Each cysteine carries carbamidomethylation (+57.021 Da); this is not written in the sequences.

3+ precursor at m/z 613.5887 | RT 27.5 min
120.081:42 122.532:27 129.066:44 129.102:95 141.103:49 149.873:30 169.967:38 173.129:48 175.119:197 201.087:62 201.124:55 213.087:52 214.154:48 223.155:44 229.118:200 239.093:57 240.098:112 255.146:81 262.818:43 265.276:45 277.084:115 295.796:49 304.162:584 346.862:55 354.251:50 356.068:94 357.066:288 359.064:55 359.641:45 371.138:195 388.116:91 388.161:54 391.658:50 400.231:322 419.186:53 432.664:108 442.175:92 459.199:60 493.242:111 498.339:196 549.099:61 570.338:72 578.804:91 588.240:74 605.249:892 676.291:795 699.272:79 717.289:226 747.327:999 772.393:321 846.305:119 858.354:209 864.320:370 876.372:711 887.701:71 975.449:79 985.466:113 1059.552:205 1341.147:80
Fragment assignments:
  747.327 y7+
  605.249 y5+
  676.291 y6+
  876.372 y8+
  304.162 y2+
  864.320 b7+
  717.289 b6+
  858.354 y8-H2O+
  229.118 internal VE
  175.119 y1+
  371.138 b3-NH3+
  846.305 b7-H2O+
  277.084 internal EM[+15.9949]
  240.098 b2-NH3+
  442.175 b4-NH3+
  699.272 b6-H2O+
  975.449 y9+
  588.240 b5+
  201.087 internal AE
  459.199 b4+
  201.124 internal VE-CO
  388.161 b3+
  419.186 y3+
  129.066 internal AG
Proposed peptide: QQMAEEM[+15.9949]VEAAGEDER [firm]
Modifications: oxidation on M7
Formula: C71H115N21O32S2
Calculated monoisotopic mass: 1837.7458 Da
Precursor mass error: -0.9 ppm
Explained intensity: 66%
Taxon: Homo sapiens
Neutral mass: 1837.744 Da
Stretches of unproven order: Q1-M3, G12-E13

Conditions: Taxon: Homo sapiens. The protein sample was treated with trypsin for digestion. Acquired with HCD fragmentation.